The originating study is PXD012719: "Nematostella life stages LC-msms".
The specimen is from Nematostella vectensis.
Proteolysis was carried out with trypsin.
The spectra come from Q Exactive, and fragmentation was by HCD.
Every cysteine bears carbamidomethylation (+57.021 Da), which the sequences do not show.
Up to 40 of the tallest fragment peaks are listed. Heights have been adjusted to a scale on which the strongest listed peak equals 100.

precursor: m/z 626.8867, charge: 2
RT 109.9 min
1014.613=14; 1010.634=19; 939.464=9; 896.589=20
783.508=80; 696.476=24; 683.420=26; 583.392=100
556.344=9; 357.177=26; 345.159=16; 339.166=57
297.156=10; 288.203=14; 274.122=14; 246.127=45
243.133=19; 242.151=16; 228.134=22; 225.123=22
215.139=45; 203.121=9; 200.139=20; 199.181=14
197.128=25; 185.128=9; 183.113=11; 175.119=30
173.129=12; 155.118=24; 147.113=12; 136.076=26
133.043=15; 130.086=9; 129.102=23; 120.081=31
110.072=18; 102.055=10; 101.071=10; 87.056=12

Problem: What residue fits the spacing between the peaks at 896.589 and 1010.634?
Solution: Taking the difference yields 114.045, in agreement with asparagine (N), residue mass 114.043.

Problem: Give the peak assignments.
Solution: 175.119 (y1 +R), 583.392 (y5), 696.476 (y6 +I), 783.508 (y7 +S), 896.589 (y8 +L), 1010.634 (y9 +N), 243.133 (b2 +EL), 357.177 (b3 +N), 225.123 (b2-H2O), 339.166 (b3-H2O), 102.055 (a1), 215.139 (a2), 200.139 (internal-LN-CO), 228.134 (internal-LN), 87.056 (immonium N)

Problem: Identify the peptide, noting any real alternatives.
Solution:
  ELNLSIPIVVR	99%

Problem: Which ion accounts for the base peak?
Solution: Identity of m/z 583.392: y5 - the last 5 residues (PIVVR), charge 1+.

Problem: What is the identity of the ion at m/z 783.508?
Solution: The peak at m/z 783.508 is assigned to y7, which represents the last 7 residues (SIPIVVR), charge 1+.

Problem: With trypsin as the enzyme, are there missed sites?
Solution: Missed cleavages: none.

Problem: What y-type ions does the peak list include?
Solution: y1, y5, y6, y7, y8 and y9.